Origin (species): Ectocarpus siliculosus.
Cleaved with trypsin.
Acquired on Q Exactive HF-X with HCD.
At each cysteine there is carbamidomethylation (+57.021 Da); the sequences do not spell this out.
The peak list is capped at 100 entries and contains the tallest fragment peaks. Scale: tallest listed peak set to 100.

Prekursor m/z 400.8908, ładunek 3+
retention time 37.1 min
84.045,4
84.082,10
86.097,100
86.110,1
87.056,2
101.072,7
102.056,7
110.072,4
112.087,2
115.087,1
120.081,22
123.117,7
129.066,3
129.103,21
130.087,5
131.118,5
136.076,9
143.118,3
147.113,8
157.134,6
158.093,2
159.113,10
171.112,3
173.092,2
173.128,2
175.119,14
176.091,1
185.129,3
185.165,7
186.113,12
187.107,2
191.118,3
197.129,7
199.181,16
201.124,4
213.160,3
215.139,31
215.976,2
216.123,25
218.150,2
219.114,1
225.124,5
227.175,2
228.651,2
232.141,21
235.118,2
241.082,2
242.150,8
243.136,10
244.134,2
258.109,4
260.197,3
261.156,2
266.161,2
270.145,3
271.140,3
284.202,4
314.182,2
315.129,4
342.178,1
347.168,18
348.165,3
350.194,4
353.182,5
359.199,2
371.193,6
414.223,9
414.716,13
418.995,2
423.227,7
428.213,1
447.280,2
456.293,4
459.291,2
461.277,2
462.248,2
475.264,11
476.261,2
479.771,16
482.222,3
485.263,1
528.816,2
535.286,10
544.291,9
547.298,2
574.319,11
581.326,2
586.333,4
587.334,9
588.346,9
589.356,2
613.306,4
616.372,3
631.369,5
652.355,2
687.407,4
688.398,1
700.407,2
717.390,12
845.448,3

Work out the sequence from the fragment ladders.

The precursor is at m/z 400.8908, its charge is 3+, and its neutral mass is 1199.651 Da.

The y series goes from the C-terminus, and its starting value is water plus a proton (19.018):
y1 175.119: +156.101 = R
y2 232.141: +57.022 = G
y3 347.168: +115.027 = tentatively D
y4 475.264: +128.096 = K
y5 588.346: +113.082 = L/I
y6 717.390: +129.044 = E
y7 845.448: +128.058 = Q
Delta (MH+ - last y): 355.21 = a gap of unknown composition

So far the sequence reads <355.21>QELK<115.027>GR, with masses in place of the unread parts. Mass does not tell L from I, so L stands for either.

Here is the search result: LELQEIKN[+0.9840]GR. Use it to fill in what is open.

LEL accounts for the 355.21 gap (calc. 355.211).
N[+0.9840] accounts for the 115.027 gap (calc. 115.027).
Its calculated mass is 1199.651 Da, and the precursor gives 1199.651.

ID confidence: 0.99
Marked peaks: 84.045 = imm. E-H2O, 84.082 = imm. K-NH3, 86.097 = imm. L/I, 101.072 = imm. Q, 102.056 = imm. E, 112.087 = imm. R-NH3, 158.093 = y(1)-NH3, 175.119 = y(1), 215.139 = a(2), 225.124 = b(2)-H2O, 232.141 = y(2), 242.150 = internal-LQ, 243.136 = b(2), 258.109 = internal-QE, 347.168 = y(3), 350.194 = y(6)-H2O++, 353.182 = internal-ELQ-H2O, 359.199 = y(6)++, 371.193 = internal-ELQ, 414.223 = y(7)-H2O++, 414.716 = y(7)-NH3++, 423.227 = y(7)++, 475.264 = y(4), 476.261 = b(8)-H2O++, 479.771 = y(8)++, 485.263 = b(8)++, 535.286 = y(9)-H2O++, 544.291 = y(9)++, 588.346 = y(5), 717.390 = y(6), 845.448 = y(7)